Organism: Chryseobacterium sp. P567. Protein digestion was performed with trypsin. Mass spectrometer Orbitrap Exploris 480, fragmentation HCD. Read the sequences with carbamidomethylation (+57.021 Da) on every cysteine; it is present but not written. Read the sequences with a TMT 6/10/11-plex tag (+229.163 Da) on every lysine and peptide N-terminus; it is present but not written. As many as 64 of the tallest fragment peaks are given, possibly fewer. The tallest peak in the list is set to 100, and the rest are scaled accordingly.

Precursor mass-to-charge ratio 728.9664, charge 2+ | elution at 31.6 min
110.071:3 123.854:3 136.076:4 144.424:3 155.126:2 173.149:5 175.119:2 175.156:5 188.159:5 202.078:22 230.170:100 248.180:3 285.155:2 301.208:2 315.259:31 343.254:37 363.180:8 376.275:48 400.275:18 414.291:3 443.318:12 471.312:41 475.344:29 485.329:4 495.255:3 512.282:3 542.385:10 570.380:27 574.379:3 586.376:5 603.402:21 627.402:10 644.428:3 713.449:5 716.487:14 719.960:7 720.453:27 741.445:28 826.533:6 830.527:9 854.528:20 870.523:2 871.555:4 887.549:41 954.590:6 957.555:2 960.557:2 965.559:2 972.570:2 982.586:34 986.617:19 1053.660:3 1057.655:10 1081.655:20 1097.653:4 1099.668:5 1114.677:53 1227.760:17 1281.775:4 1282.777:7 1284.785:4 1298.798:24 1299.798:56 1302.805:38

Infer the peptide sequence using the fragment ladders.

Taking the precursor at m/z 728.9664 with its charge of 2+, we get a neutral mass of 1455.918 Da.

y ladder, read from the C-terminal end, beginning with water plus a proton (19.018):
y1 376.275: +357.257 = K(+229.16)
y2 475.344: +99.069 = V
y3 603.402: +128.058 = Q
y4 716.487: +113.085 = L/I
y5 830.527: +114.040 = N
y6 887.549: +57.022 = G
y7 986.617: +99.068 = V
y8 1057.655: +71.038 = A
y9 1114.677: +57.022 = G
From the final y ion to the full peptide (MH+): 342.25 = L/I with the terminal +229.16

b ladder, read from the N-terminal end, beginning with a proton (1.007):
b1 343.254: +342.247 = L/I with the terminal +229.16
b2 400.275: +57.021 = G
b3 471.312: +71.037 = A
b4 570.380: +99.068 = V
b5 627.402: +57.022 = G
b6 741.445: +114.043 = N
b7 854.528: +113.083 = L/I
b8 982.586: +128.058 = Q
b9 1081.655: +99.069 = V
MH+ less water exceeds the last b ion by 357.26, corresponding to K(+229.16)

Matched peptide: IGAVGNLQVK. Calculated mass: 1455.918 Da. These steps cannot tell L from I.

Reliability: confident, 99%
Marked peaks:
ion	m/z
intact tag	230.170
int(GNL)	285.155
a1	315.259
b1	343.254
y1	376.275
b2	400.275
a3	443.318
b3	471.312
y2	475.344
a4	542.385
b4	570.380
y3-NH3	586.376
y3	603.402
b5	627.402
a6	713.449
y4	716.487
prec-H2O++	719.960
prec-NH3++	720.453
b6	741.445
a7	826.533
y5	830.527
b7	854.528
y6-NH3	870.523
y6	887.549
a8	954.590
b8-NH3	965.559
b8	982.586
y7	986.617
a9	1053.660
y8	1057.655
b9	1081.655
y9-NH3	1097.653
y9	1114.677